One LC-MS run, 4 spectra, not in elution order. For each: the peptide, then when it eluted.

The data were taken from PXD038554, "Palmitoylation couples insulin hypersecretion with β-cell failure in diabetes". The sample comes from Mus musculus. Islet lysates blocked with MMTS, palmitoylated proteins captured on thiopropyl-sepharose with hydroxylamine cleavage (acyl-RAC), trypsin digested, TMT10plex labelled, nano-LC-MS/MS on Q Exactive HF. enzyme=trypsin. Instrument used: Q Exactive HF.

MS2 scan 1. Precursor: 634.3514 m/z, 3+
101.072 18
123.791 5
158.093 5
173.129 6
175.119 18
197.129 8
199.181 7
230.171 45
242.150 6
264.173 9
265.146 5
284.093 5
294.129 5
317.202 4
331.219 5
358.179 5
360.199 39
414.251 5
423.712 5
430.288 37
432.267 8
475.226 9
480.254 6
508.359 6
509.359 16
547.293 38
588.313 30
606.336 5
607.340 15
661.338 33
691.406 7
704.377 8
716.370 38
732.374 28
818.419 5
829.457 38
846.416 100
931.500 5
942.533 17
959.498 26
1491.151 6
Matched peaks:
b6: 846.416
cleaved tag: 230.171
y3: 360.199
y7: 829.457
y6: 716.370
b3: 547.293
b4: 661.338
y5: 588.313
b5: 732.374
b7: 959.498
y1: 175.119
Q immonium: 101.072
y8: 942.533
y4: 475.226
a5: 704.377
b2: 432.267
internal-LQ: 242.150
a6: 818.419
y1-NH3: 158.093
a7: 931.500
b1: 331.219
b2-H2O: 414.251
Best match: (+229.16)-TTDNANILLQIDNAR
Posterior probability: 0.99
Recorded at 150.9 min

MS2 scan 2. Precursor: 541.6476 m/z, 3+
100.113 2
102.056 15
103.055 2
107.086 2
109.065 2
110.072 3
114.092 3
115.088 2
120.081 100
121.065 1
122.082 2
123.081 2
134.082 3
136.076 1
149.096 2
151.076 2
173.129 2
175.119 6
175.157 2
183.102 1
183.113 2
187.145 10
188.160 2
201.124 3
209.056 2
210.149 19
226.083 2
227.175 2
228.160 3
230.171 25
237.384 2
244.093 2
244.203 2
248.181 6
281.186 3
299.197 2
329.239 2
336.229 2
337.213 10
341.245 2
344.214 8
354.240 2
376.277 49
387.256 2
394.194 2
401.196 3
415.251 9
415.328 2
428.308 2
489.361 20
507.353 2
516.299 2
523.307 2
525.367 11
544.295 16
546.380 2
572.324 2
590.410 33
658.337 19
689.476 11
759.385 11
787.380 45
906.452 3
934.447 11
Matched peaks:
F immonium: 120.081
y1: 376.277
b5: 787.380
y3: 590.410
cleaved tag: 230.171
y2: 489.361
b4: 658.337
b3: 544.295
E immonium: 102.056
a5: 759.385
b6: 934.447
y4: 689.476
b2: 415.251
b1: 344.214
a6: 906.452
internal-VT: 201.124
a3: 516.299
internal-EN-H2O: 226.083
internal-EN: 244.093
a2: 387.256
internal-VT-H2O: 183.113
internal-VT-CO: 173.129
Best match: (+229.16)-NAENEFVTIK(+229.16)
Posterior probability: 0.99
Recorded at 130.2 min

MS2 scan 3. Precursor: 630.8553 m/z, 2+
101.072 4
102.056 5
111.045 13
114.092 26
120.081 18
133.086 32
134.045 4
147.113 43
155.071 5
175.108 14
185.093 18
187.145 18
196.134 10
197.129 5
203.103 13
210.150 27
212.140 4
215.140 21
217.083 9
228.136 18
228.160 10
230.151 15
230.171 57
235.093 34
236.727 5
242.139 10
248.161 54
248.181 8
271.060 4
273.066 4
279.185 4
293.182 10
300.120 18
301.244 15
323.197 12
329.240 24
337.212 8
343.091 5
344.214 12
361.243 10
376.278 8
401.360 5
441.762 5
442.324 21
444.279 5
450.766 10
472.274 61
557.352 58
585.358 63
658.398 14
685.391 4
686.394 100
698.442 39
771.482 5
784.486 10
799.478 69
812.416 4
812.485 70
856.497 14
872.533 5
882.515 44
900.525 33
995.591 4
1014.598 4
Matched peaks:
b5: 812.485
b3: 585.358
b2: 472.274
cleaved tag: 230.171
b4: 698.442
y2: 235.093
b1: 344.214
a5: 784.486
y2-H2O: 217.083
a2: 444.279
y1: 134.045
Q immonium: 101.072
Best match: (+229.16)-NQILNLTTD
Posterior probability: 0.99
Recorded at 146.9 min

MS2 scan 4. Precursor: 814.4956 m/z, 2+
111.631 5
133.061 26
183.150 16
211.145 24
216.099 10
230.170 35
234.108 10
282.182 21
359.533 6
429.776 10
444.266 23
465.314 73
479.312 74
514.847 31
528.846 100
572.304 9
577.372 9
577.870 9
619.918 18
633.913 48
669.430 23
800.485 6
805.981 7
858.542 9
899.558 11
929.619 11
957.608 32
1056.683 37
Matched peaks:
b6²⁺: 528.846
b8²⁺: 633.913
b6: 1056.683
cleaved tag: 230.170
b5: 957.608
y1: 133.061
internal-PL: 211.145
b9²⁺: 669.430
b2: 444.266
internal-PLA: 282.182
internal-PL-CO: 183.150
a5: 929.619
y2: 234.108
y2-H2O: 216.099
b7²⁺ 13C: 577.870
y6: 572.304
b7²⁺: 577.372
b4: 858.542
p-NH3²⁺: 805.981
Best match: (+229.16)-VDK(+229.16)GVVPLAGTN
Posterior probability: 0.99
Recorded at 129.1 min